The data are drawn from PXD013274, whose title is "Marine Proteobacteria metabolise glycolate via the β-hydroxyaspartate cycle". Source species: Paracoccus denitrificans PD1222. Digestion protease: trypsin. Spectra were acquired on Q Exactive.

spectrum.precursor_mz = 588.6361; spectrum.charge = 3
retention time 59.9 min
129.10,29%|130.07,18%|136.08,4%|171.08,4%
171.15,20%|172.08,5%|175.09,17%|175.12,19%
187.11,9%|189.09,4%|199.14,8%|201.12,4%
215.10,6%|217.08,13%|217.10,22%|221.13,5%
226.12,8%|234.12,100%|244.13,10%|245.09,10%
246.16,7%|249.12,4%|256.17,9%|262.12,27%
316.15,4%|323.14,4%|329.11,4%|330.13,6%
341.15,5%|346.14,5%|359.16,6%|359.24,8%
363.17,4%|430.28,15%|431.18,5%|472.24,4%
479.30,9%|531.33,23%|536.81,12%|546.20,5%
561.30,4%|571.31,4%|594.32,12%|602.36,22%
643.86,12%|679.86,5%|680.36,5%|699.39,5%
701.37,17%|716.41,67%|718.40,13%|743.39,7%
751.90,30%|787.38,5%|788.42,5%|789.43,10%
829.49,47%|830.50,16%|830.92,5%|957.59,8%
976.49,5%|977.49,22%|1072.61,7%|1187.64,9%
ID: NFTDVDDKINATALAR
Posterior probability: 99%
Formula: C75H122N22O27; Backbone bonds with an ion: 14 of 15; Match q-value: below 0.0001; Protein match: Cysteine--tRNA ligase (cysS, A1B9D5); Taxon: Paracoccus denitrificans; Order not fixed by the main ion series: N1-F2
Fragment assignments: y1+ 175.12; y2+ 246.16; y3+ 359.24; y4+ 430.28; y5+ 531.33; y6+ 602.36; y7+ 716.41; y8+ 829.49; y9+ 957.59; y9++ 479.30; y10+ 1072.61; y10++ 536.81; y11+ 1187.64; y11++ 594.32; y12++ 643.86; y13++ 701.37; y14++ 751.90; b2+ 262.12; b3+ 363.17; b2-NH3+ 245.09; b3-NH3+ 346.14; a2+ 234.12; int. DV-CO 187.11; int. TD-CO 189.09; int. DV 215.10; int. TD 217.08; int. FT-CO 221.13; int. DK 244.13; int. FT 249.12; int. ALA 256.17; int. TDV 316.15; int. DVD 330.13; int. DDK 359.16; int. TDVD 431.18; int. DDKI 472.24